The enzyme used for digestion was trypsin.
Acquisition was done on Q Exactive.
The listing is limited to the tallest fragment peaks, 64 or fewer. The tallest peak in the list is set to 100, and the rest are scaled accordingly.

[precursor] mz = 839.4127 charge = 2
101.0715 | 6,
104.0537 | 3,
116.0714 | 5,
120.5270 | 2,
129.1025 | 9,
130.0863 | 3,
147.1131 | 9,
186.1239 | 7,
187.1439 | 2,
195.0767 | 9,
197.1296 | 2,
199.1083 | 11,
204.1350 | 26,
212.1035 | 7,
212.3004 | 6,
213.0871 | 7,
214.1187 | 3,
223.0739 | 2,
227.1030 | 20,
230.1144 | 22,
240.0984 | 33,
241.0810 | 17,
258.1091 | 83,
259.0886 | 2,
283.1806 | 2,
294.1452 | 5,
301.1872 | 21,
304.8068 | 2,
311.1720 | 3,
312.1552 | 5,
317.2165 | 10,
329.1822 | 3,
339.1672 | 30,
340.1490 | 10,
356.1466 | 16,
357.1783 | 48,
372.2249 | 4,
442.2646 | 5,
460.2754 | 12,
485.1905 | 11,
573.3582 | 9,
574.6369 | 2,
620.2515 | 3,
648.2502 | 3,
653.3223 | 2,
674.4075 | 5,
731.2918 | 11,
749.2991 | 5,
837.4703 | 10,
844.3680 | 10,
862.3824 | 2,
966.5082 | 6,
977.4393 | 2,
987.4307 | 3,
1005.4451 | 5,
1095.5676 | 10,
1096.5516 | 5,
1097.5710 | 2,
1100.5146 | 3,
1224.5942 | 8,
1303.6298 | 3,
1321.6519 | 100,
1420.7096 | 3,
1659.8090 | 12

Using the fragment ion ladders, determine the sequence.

Precursor neutral mass is 1676.811 Da (m/z 839.4127, charge state 2+).

y series read C-terminus first; origin at water plus a proton (19.018):
y1 147.1131: +128.0953 = K
y2 204.1350: +57.0219 = G
y3 317.2165: +113.0815 = L/I
y4 460.2754: +143.0589 = E(+14.02)
y5 573.3582: +113.0828 = L/I
y6 674.4075: +101.0493 = T
y7 837.4703: +163.0628 = Y
y8 966.5082: +129.0379 = E
y9 1095.5676: +129.0594 = E
y10 1224.5942: +129.0266 = E
y11 1321.6519: +97.0577 = P
y12 1420.7096: +99.0577 = V
Beyond the last y ion, up to the whole peptide (MH+): 257.11 = a gap consistent with A + W, or E + Q

With a proton (1.007) as the starting point, the b ladder from the N-terminus reads:
b2 258.1091: +257.1018 = a gap consistent with A + W, or E + Q
b3 357.1783: +99.0692 = V

These singly charged ions give only part of the sequence: <gap 257.1018>VPEEEYTLE[+14.0157]LGK. Leu and Ile weigh the same, so both are written L.

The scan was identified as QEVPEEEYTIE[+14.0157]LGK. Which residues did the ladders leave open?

QE weighs 257.101, for the gap of 257.1018.
The whole peptide comes to 1676.814 Da, against 1676.811 measured.

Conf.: fairly high, 90%
Annotated peaks:
ion	m/z
y1	147.1131
y2	204.1350
y3	317.2165
y4	460.2754
y5	573.3582
y6	674.4075
y7	837.4703
y8	966.5082
y9	1095.5676
y10	1224.5942
y11	1321.6519
y12	1420.7096
b2	258.1091
b3	357.1783
y1-H2O	129.1025
y1-NH3	130.0863
y2-H2O	186.1239
y4-H2O	442.2646
y11-H2O	1303.6298
b2-H2O	240.0984
b2-NH3	241.0810
b3-H2O	339.1672
b3-NH3	340.1490
a1	101.0715
a2	230.1144
a3	329.1822
VP internal	197.1296
PE-CO internal	199.1083
PE internal	227.1030
PEE internal	356.1466
PEEE internal	485.1905
PEEEY internal	648.2502
PEEEYT internal	749.2991